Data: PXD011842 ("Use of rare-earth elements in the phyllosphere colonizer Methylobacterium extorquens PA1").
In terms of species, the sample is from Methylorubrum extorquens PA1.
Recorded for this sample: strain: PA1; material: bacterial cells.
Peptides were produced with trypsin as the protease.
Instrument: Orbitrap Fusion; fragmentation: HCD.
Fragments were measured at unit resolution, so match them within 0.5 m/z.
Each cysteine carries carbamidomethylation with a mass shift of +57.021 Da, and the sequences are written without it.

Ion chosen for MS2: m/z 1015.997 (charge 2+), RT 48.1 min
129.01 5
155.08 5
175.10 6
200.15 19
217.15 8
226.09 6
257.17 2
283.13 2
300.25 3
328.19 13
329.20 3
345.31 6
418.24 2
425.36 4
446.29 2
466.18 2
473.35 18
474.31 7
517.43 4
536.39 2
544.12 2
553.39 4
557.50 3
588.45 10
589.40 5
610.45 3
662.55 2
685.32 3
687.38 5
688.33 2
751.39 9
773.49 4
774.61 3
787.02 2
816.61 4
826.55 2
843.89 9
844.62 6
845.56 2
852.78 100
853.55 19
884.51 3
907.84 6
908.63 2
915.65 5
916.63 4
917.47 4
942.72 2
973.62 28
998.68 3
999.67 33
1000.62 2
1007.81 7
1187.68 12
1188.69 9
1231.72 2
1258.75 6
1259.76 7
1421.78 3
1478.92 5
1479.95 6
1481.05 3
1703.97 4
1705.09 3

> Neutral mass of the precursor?
2029.979 Da [(m/z − 1.00728) × 2].

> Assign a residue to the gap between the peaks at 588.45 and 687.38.
The separation is 98.93, consistent with valine (V) at residue mass 99.07.

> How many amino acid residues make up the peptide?
Number of residues: 20.

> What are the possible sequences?
AGAQPQGYAGSQVEVDQGLR 0.99

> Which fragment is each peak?
852.78	y16(2+)
200.15	b3
473.35	y4
328.19	b4
1187.68	y11
588.45	y5
1188.69	y11 13C
474.31	y4 13C
345.31	y3
1258.75	y12
175.10	y1
129.01	b2
687.38	y6
1478.92	y14
589.40	y5 13C
915.65	y8
425.36	b5
553.39	b6
1703.97	y16
773.49	b8
300.25	a4
1705.09	y16 13C
610.45	b7
884.51	b10-NH3
1421.78	y13
688.33	y6 13C
536.39	b6-NH3
826.55	b9-H2O

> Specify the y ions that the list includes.
y1, y3, y4, y5, y6, y8, y11, y12, y13, y14 and y16.

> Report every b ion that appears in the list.
b2, b3, b4, b5, b6, b7 and b8.